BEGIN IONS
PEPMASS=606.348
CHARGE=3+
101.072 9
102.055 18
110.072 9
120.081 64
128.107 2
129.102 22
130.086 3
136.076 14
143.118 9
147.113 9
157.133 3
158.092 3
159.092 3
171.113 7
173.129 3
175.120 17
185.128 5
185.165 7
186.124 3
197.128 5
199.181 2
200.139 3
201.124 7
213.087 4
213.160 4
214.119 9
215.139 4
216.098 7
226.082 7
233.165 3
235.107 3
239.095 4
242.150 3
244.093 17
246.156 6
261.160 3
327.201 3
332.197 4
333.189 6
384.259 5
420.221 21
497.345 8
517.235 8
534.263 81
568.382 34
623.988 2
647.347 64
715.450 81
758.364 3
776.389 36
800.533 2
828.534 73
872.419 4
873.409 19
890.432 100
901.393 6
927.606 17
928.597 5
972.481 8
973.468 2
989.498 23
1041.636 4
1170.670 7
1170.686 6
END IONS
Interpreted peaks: 175.12 = y1, 246.16 = y2, 333.19 = y3, 420.22 = y4, 534.26 = y5, 647.35 = y6, 776.39 = y7, 890.43 = y8, 989.50 = y9, 200.14 = b2, 384.26 = b4, 497.35 = b5, 568.38 = b6, 715.45 = b7, 828.53 = b8, 927.61 = b9, 1041.64 = b10, 1170.69 = b11, 158.09 = y1-NH3, 517.24 = y5-NH3, 872.42 = y8-H2O, 873.41 = y8-NH3, 972.48 = y9-NH3, 157.13 = internal AI-CO, 185.13 = internal AI, 185.17 = internal LV-CO, 186.12 = internal VN-CO, 213.16 = internal LV, 214.12 = internal VN, 216.10 = internal NE-CO, 226.08 = internal NE-H2O, 233.17 = internal FL-CO, 244.09 = internal NE, 261.16 = internal FL, 327.20 = internal LVN, 332.20 = internal LAF, 102.06 = imm. E, 120.08 = imm. F
First choice: KAAILAFLVNELNSSAR
Assignment confidence: 0.99
Molecular formula: C81H137N23O24; Matched intensity: 84%; Bonds covered: 14 of 16; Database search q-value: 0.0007; From protein: Bromodomain adjacent to zinc finger domain 2A (BAZ2A, A0A8V1A3T5); Protein's organism: Gallus gallus; Neutral mass: 1816.022 Da

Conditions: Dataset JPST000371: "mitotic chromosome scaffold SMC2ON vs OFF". In terms of species, the sample is from Gallus gallus. Sample conditions: material: mitotic chromosome scaffold; silac mix: SMC2 on versus SMC2 off. The protease used was trypsin. Measurements were performed with LTQ Orbitrap Velos as the instrument.